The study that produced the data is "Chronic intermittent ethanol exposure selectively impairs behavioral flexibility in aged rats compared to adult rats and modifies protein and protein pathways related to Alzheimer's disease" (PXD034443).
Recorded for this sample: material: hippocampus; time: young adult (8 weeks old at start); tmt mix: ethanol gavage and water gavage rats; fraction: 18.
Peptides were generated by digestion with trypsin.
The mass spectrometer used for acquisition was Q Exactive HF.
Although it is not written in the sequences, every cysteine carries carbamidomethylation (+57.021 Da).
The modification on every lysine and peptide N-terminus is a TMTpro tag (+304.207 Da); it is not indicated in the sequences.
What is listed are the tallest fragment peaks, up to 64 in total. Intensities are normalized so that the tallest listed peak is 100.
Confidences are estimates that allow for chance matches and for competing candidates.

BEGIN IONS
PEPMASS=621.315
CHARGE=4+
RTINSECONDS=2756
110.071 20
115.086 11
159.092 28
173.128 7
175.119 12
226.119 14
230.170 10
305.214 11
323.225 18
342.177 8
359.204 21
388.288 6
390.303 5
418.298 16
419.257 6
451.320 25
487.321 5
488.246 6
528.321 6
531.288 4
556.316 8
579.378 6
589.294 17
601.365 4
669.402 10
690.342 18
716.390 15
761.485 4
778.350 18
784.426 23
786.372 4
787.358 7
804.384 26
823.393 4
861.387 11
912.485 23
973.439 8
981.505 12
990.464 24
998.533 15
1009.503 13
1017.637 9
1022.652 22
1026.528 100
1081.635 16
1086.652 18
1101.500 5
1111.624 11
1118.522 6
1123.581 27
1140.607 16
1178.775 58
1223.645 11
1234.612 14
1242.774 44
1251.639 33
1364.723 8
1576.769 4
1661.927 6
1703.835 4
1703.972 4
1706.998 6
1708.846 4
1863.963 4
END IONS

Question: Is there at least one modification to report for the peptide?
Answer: No, there is none to report.

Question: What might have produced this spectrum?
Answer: NHLDQNPQLQWNTTEPSR (0.99)

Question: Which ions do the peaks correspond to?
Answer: 175.12 [y1 +R], 359.20 [y3 +PS], 488.25 [y4 +E], 589.29 [y5 +T], 690.34 [y6 +T], 804.38 [y7 +N], 990.46 [y8 +W], 1118.52 [y9 +Q], 419.26 [b1 +N], 556.32 [b2 +H], 669.40 [b3 +L], 784.43 [b4 +D], 912.49 [b5 +Q], 1026.53 [b6 +N], 1123.58 [b7 +P], 1251.64 [b8 +Q], 1364.72 [b9 +L], 342.18 [y3-NH3], 786.37 [y7-H2O], 787.36 [y7-NH3], 973.44 [y8-NH3], 1101.50 [y9-NH3], 1009.50 [b6-NH3], 1234.61 [b8-NH3], 528.32 [a2], 998.53 [a6], 1223.65 [a8], 226.12 [int PQ], 110.07 [H immonium], 159.09 [W immonium], 305.21 [intact tag]

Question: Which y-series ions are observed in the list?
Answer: y1, y3, y4, y5, y6, y7, y8 and y9.

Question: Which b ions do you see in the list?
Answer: b1, b2, b3, b4, b5, b6, b7, b8 and b9.

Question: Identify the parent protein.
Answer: Gamma-aminobutyric acid type B receptor subunit 2 (Gabbr2, O88871), residues 855 to 872.

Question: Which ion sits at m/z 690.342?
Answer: The peak at m/z 690.342 is assigned to y6, which represents the last 6 residues (TTEPSR), charge 1+.